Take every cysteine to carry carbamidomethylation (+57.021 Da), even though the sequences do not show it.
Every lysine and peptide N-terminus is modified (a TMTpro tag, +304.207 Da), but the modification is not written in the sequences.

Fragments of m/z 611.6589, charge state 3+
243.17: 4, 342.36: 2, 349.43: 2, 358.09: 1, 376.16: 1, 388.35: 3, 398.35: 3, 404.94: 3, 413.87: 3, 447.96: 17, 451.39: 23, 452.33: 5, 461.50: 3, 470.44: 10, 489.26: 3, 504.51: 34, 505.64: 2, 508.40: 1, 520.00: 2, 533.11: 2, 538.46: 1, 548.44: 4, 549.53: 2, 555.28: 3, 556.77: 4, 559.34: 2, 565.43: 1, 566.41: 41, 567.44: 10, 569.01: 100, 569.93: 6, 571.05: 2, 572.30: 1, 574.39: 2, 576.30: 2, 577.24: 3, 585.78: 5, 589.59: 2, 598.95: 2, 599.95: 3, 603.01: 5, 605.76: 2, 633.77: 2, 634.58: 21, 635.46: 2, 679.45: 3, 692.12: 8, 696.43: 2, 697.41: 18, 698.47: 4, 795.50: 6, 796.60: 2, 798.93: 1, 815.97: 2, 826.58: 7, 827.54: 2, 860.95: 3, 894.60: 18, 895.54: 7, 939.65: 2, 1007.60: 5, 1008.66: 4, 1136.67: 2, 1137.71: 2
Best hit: EM(ox)DVVLEMDK (prob. 99%)
Modifications: oxidation on M2; Chemical formula: C66[13C]14H135N13[15N]4O26S2; Theoretical neutral mass: 1831.9557 Da; Mass error: -0.4 ppm; Explained intensity: 77%; Bonds covered: 7 of 9; Order not shown by the fragments: E1-D3
Explained peaks:
y(4)++	413.87
b(5)++	447.96
y(1)	451.39
y(1) 13C	452.33
y(5)++	470.44
b(6)++	504.51
y(6)++	520.00
y(2)-H2O	548.44
y(2)	566.41
y(2) 13C	567.44
b(7)++	569.01
b(8)++	634.58
y(3)-H2O	679.45
b(3)	696.43
y(3)	697.41
y(3) 13C	698.47
b(4)	795.50
b(4) 13C	796.60
y(4)	826.58
y(4) 13C	827.54
b(5)	894.60
b(5) 13C	895.54
b(6)	1007.60
b(6) 13C	1008.66
b(7)	1136.67

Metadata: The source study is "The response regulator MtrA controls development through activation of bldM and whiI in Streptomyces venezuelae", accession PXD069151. The specimen is from Streptomyces venezuelae. Conditions of this sample: strain: NRRL B-65442; material: mycelium from agar colonies; time: 5 days; mixed channels: wild type and mtrA deletion, each on MYM agar and R2YE agar; genome: NZ_CP018074.1. Peptides were generated by digestion with trypsin. The measurements used Orbitrap Eclipse as the mass spectrometer and CID for fragmentation. Fragment m/z values are accurate only to about 0.5.